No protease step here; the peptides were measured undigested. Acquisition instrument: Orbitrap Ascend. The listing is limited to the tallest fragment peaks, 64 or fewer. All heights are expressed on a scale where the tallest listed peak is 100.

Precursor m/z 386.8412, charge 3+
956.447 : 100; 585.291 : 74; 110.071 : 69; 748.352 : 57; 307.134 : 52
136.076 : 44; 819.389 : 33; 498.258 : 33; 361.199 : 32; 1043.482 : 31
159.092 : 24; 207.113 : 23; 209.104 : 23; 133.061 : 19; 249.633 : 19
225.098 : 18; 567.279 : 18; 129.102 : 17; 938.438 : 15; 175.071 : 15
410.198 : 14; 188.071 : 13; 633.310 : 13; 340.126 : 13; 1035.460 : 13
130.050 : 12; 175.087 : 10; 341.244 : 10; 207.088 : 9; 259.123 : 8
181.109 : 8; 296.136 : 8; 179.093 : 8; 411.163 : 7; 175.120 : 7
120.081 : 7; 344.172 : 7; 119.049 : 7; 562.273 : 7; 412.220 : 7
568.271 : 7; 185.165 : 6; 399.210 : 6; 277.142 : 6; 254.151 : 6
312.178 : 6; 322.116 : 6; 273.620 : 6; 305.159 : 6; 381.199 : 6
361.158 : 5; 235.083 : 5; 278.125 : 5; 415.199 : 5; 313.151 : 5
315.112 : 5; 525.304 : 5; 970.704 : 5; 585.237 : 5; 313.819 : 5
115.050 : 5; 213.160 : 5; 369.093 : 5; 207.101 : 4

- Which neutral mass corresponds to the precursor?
  Using (m/z − 1.00728) × 3, the mass is 1157.502 Da.

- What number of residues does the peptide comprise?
  9 residues in total.

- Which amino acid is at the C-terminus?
  The residue is tryptophan (W).

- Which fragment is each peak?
  361.199 = y2, 498.258 = y3, 249.633 = y3^2, 585.291 = y4, 748.352 = y5, 819.389 = y6, 410.198 = y6^2, 956.447 = y7, 1043.482 = y8, 340.126 = b3, 411.163 = b4, 344.172 = y2-17, 567.279 = y4-18, 938.438 = y7-18, 322.116 = b3-18, 175.071 = a2, 181.109 = int HA-28, 207.088 = int SH-18, 209.104 = int HA, 225.098 = int SH, 278.125 = int SHA-18, 296.136 = int SHA, 381.199 = int SHR, 110.071 = H immonium, 136.076 = Y immonium, 159.092 = W immonium

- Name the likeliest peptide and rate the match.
  DSHAYSHRW
Reliability: 0.99

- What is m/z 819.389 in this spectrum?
  m/z 819.389 is y6: the last 6 residues (AYSHRW), charge 1+.

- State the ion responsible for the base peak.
  For m/z 956.447, the assignment is y7: the last 7 residues (HAYSHRW), charge 1+.

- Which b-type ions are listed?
  b3 and b4.